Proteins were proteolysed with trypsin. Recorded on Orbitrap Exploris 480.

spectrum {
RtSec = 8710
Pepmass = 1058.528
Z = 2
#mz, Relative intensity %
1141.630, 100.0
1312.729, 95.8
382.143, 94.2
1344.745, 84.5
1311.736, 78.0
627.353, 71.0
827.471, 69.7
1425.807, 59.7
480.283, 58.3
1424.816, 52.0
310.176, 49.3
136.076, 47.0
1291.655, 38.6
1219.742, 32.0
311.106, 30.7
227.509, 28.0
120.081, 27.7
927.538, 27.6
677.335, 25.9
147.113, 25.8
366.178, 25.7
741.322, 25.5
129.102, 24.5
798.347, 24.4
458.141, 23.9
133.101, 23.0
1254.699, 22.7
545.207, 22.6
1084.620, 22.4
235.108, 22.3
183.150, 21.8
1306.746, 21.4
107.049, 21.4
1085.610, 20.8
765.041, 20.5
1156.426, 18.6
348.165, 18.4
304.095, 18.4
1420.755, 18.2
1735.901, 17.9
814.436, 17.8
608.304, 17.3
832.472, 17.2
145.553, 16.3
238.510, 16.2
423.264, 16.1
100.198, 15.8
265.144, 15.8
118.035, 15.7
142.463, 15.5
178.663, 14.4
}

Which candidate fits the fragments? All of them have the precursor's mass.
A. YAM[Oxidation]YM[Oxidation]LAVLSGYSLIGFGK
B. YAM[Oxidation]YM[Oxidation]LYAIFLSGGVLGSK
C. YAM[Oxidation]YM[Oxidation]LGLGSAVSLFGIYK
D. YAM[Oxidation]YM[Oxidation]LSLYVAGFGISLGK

It's C: YAM[Oxidation]YM[Oxidation]LGLGSAVSLFGIYK. b and y ions matched to peaks: 7 for A, 6 for B, 14 for C and 6 for D.

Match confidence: 0.99
Fragment assignments:
1141.630 y11
1312.729 y13 iso1
382.143 b3
1311.736 y13
627.353 y5
827.471 y7
1425.807 y14 iso1
480.283 y4
1424.816 y14
310.176 y2
136.076 immonium Y
311.106 internal M[Oxidation]Y
120.081 immonium F
147.113 y1
129.102 y1-H2O
798.347 b7-CH4SO
458.141 internal M[Oxidation]YM[Oxidation]
1254.699 y12
545.207 b4
1084.620 y10
235.108 b2
423.264 y3